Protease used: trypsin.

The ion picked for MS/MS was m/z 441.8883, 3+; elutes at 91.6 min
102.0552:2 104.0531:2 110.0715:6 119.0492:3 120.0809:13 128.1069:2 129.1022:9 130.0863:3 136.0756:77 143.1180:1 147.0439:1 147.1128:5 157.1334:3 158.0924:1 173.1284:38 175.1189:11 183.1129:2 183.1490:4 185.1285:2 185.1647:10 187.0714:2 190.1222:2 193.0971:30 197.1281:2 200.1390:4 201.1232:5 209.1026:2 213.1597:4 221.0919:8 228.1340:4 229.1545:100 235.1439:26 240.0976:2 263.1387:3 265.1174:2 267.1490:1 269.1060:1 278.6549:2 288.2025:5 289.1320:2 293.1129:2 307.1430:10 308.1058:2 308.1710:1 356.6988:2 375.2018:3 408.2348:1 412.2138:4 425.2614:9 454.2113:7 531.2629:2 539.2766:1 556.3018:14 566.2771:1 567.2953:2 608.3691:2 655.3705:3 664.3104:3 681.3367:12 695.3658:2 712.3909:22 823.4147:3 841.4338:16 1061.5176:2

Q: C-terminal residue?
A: R (arginine).

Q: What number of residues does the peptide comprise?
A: 11 amino acid residues.

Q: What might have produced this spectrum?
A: YVGYEGVMHIR
Confidence: 99%

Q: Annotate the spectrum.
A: y1 +R (175.12) | y2 +I (288.20) | y3 +H (425.26) | y4 +M (556.30) | y4^2 (278.65) | y5 +V (655.37) | y6 +G (712.39) | y6^2 (356.70) | y7 +E (841.43) | y9 +GY (1061.52) | y9^2 (531.26) | b2 +YV (263.14) | y1-NH3 (158.09) | y3-NH3 (408.23) | y4-NH3 (539.28) | y6-NH3 (695.37) | y7-H2O^2 (412.21) | a2 (235.14) | internal-EG (187.07) | internal-GY-CO (193.10) | internal-GY (221.09) | internal-YE-CO (265.12) | internal-MH (269.11) | internal-YE (293.11) | imm(E) (102.06) | imm(M) (104.05) | imm(H) (110.07) | imm(Y) (136.08)

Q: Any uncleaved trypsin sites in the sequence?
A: Missed sites: 0.

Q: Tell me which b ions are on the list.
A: b2.

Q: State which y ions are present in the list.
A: y1, y2, y3, y4, y5, y6, y7 and y9.

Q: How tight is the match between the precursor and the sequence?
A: The calculated m/z is 441.8887, so the error is -0.8 ppm.